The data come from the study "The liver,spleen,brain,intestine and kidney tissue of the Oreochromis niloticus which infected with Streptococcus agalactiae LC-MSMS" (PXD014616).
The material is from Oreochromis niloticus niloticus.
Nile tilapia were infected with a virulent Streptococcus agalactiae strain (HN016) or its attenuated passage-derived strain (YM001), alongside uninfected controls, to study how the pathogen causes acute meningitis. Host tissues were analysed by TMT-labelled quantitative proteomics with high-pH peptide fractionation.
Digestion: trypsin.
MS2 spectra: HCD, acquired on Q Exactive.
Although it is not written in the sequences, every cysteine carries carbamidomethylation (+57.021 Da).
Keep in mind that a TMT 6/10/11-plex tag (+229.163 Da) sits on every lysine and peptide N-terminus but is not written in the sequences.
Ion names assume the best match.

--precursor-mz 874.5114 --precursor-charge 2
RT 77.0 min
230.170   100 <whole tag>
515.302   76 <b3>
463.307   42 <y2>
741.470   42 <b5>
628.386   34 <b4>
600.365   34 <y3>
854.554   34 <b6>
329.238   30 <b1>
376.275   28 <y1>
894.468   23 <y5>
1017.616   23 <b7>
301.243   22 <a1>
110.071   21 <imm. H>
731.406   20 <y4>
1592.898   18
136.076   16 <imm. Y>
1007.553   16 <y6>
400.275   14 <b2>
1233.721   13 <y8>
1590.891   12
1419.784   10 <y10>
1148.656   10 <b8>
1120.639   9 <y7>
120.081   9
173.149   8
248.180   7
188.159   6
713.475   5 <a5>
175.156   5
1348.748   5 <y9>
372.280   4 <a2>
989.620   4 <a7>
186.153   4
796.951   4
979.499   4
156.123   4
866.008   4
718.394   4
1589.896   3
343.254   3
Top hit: VADLLLYMHSK
Estimated confidence: very high
Modifications: only the fixed ones; Precursor mass error: -1.5 ppm; Intensity explained: 87%; Bonds covered: 10 of 10; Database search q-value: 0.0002